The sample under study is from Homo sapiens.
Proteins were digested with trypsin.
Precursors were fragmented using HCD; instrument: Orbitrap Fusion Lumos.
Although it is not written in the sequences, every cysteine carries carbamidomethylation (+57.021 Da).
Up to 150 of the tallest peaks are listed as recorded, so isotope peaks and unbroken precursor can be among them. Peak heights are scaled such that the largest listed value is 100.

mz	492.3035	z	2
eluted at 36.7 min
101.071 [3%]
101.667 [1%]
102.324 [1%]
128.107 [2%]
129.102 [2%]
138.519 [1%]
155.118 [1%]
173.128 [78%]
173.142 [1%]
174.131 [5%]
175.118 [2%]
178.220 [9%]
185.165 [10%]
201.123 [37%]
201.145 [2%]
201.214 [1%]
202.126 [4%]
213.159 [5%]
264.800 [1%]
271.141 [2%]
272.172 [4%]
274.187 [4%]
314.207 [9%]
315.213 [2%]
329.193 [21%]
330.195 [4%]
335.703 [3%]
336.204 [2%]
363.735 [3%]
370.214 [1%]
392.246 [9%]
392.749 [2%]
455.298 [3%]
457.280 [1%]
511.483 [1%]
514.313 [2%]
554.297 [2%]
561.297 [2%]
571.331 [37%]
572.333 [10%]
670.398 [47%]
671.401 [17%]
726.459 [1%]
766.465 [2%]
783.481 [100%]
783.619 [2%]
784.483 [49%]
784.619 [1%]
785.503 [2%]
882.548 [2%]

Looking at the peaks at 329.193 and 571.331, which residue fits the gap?
Gap of 242.138 observed, consistent with residue mass 242.138 for lysine (K) with a diglycine remnant of ubiquitin.

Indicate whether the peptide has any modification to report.
Yes, the peptide has a diglycine remnant of ubiquitin on K5.

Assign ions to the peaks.
173.13 -> a2, 174.13 -> a2 isotope, 175.12 -> y1, 185.17 -> int. VI-28, 201.12 -> b2, 202.13 -> b2 isotope, 213.16 -> int. VI, 272.17 -> y2, 314.21 -> b3, 315.21 -> b3 isotope, 329.19 -> y3, 330.20 -> y3 isotope, 335.70 -> y5(2+), 336.20 -> y5(2+) isotope, 392.25 -> y6(2+), 392.75 -> y6(2+) isotope, 455.30 -> int. IVK[+114.0429], 571.33 -> y4, 572.33 -> y4 isotope, 670.40 -> y5, 671.40 -> y5 isotope, 783.48 -> y6, 784.48 -> y6 isotope, 882.55 -> y7

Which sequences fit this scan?
TVIVK[+114.0429]GPR - 0.99